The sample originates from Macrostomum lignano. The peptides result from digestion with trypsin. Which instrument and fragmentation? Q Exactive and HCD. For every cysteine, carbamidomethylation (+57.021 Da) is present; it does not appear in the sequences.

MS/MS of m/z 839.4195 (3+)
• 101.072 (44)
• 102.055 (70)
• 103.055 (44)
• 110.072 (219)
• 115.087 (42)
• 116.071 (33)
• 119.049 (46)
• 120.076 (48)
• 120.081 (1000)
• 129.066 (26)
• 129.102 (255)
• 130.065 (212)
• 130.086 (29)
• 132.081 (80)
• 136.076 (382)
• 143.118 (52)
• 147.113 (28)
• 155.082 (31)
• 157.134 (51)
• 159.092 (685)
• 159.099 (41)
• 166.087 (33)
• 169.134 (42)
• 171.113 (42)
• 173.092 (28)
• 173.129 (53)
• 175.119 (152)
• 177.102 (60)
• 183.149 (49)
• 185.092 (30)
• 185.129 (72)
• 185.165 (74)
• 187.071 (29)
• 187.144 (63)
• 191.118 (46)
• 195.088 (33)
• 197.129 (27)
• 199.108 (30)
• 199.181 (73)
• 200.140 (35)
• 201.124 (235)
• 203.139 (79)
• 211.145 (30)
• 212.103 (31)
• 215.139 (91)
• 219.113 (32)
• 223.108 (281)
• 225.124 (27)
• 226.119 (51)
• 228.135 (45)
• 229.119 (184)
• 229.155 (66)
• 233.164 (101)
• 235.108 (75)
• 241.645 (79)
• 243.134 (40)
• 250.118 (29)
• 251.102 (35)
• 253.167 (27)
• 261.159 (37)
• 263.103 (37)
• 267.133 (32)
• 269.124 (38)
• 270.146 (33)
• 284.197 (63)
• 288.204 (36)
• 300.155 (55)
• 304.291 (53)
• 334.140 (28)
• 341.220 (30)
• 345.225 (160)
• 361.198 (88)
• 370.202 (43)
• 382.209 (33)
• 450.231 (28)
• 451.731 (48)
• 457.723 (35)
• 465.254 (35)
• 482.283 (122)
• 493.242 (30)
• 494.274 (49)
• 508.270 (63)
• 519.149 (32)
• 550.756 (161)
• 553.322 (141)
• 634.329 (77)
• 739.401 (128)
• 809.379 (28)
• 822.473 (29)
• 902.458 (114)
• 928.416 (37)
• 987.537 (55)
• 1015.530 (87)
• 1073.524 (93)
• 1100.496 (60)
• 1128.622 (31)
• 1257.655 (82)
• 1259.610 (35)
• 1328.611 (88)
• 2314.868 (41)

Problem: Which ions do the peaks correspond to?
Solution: 102.055: immonium E | 110.072: immonium H | 136.076: immonium Y | 159.092: immonium W | 175.119: y1+ | 223.108: a2+ | 241.645: y4++ | 251.102: b2+ | 269.124: int. PGN | 288.204: y2+ | 341.220: int. NLL | 345.225: y3+ | 370.202: y6++ | 382.209: int. PGNL | 451.731: b8++ | 465.254: y4-NH3+ | 482.283: y4+ | 508.270: b9++ | 553.322: y5+ | 634.329: b5+ | 739.401: y6+ | 902.458: b8+ | 987.537: a9+ | 1015.530: b9+ | 1073.524: y9+ | 1128.622: b10+ | 1257.655: b11+ | 1259.610: y10+

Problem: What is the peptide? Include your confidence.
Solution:
* SYNLRPGNLLEWGNYWAHGLR: 90%